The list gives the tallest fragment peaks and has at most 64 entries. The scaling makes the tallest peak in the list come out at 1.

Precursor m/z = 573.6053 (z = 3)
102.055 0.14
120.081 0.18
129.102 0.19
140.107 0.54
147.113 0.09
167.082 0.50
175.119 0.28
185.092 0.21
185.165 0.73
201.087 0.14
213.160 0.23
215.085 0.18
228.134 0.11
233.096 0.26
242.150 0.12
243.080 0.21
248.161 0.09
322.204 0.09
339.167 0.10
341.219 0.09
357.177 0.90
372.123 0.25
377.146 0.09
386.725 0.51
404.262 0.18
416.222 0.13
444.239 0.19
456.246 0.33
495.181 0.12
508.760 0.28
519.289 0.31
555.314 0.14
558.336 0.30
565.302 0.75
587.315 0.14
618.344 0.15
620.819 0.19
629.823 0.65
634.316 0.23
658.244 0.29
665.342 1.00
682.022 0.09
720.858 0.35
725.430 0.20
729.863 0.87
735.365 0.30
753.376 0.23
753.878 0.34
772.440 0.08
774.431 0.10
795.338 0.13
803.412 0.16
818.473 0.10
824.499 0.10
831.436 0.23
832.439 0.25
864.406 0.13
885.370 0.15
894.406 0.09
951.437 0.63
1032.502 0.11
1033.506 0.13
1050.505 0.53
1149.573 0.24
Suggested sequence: EMEAELEDERK(+56.03)QR - good
Chemical formula: C69H115N21O28S | Calculated mass: 1717.7941 Da | Explained intensity: 36% | Bond coverage: 9 of 12 | From protein: Myosin-9 (MYH9, P35579) | Residues: 1593-1605 | Protein's organism: Homo sapiens | Order taken from the database: E1-M2, R10-Q12
Peak annotations:
175.12: y1+
322.20: y4++
772.44: y5+
386.73: y5++
444.24: y6++
508.76: y7++
565.30: y8++
629.82: y9++
665.34: y10++
729.86: y11++
620.82: y9-H2O++
720.86: y11-H2O++
243.08: b2-H2O+
372.12: b3-H2O+
102.06: a1+
233.10: a2+

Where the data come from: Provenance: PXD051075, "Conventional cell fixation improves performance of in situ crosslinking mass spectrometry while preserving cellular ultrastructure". The study's record names Escherichia coli and Homo sapiens. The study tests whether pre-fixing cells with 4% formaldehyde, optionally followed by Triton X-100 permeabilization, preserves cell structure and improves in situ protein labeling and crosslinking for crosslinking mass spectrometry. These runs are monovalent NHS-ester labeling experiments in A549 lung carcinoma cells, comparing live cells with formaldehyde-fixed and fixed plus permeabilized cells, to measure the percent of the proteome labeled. The proteins were cleaved with trypsin. Setup: Orbitrap Eclipse, HCD.